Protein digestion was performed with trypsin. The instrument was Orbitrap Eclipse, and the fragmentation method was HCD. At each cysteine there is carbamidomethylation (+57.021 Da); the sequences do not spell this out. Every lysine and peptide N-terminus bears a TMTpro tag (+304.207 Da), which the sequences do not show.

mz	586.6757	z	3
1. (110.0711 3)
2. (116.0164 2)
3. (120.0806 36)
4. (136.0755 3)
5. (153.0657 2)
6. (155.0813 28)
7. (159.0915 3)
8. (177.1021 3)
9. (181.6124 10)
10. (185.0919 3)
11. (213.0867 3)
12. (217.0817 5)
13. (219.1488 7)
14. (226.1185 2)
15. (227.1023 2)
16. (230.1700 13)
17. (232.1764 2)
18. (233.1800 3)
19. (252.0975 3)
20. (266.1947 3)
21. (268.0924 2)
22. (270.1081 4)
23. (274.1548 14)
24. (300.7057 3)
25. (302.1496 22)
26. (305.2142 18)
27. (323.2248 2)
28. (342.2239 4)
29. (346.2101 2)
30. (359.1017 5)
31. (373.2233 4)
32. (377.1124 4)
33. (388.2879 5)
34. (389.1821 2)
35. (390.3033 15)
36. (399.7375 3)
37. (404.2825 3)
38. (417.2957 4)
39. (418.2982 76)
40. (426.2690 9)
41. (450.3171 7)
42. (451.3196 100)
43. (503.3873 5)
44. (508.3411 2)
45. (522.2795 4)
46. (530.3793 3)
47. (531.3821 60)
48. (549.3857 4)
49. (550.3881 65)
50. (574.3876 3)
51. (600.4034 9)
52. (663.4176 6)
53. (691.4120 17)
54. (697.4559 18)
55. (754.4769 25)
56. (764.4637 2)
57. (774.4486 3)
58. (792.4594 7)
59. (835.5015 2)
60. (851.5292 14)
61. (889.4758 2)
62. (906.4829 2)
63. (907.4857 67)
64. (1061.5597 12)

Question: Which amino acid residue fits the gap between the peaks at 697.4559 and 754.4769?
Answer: The gap equals 57.0210 and corresponds to glycine (G), which has a residue mass of 57.0215.

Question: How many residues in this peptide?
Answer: Residue count: 10.

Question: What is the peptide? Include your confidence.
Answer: LLCTDPGFVK (0.99)

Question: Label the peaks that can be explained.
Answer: 120.08 imm(F) | 155.08 int(PG) | 185.09 int(DP-CO) | 213.09 int(DP) | 217.08 int(TD) | 270.11 int(DPG) | 302.15 int(PGF) | 305.21 intact tag | 359.10 int(CTD-H2O) | 377.11 int(CTD) | 390.30 a1 | 418.30 b1 | 426.27 y5^2 | 451.32 y1 | 503.39 a2 | 531.38 b2 | 550.39 y2 | 663.42 a3 | 691.41 b3 | 697.46 y3 | 754.48 y4 | 764.46 a4 | 774.45 b4-H2O | 792.46 b4 | 851.53 y5 | 889.48 b5-H2O | 907.49 b5 | 1061.56 b7

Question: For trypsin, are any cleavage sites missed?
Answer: No, none.

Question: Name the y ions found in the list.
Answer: y1, y2, y3, y4 and y5.

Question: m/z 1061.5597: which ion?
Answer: The peak at m/z 1061.5597 belongs to b7, i.e. the first 7 residues (LLCTDPG), charge 1+.

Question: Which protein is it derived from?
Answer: Mast/stem cell growth factor receptor Kit (KIT, P10721), residues 56 to 65.